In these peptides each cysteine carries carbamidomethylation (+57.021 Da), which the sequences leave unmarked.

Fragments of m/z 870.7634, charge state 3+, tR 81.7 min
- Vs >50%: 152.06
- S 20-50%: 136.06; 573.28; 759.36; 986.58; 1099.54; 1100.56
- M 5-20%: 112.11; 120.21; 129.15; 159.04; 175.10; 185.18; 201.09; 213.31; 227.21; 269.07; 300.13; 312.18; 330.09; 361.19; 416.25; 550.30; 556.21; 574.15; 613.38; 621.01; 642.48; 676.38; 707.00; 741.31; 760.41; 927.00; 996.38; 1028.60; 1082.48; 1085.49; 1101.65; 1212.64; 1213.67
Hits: {"DRLIDQGDDAIAEVLNLWPDADR": "98%"}
Modifications: none; Calculated mass: 2609.2722 Da; Error: -1.5 ppm; Cleavages seen: 10 of 22; Source protein: Dual-action ribosomal maturation protein DarP (darP, P0A8X1); Position in protein: 123-145; Protein's organism: Escherichia coli; Precursor neutral mass: 2609.268 Da
Ions assigned: immonium W at 159.04, y1 at 175.10, y3 at 361.19, b10++ or y9++ at 550.30, y5-NH3 at 556.21, y5 at 573.28, y5 isotope at 574.15, b5 at 613.38, b12++ at 642.48, b13++ at 707.00, b6 or y6-H2O at 741.31, y6 at 759.36, y6 isotope at 760.41, y8 at 986.58, b9 at 1028.60, b10-NH3 or y9-NH3 at 1082.48, y9 or b10 at 1099.54, b11 at 1212.64

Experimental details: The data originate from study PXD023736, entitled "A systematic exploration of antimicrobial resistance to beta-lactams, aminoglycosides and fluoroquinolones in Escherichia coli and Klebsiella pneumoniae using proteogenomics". Taxon: Escherichia coli. Conditions of this sample: material: cell pellet; medium: Mueller-Hinton II broth; time: overnight culture. Proteolysis: trypsin. Mass spectrometer: Orbitrap Fusion Lumos. Fragmentation method: HCD. Fragment masses are of low resolution, good to about 0.5 m/z.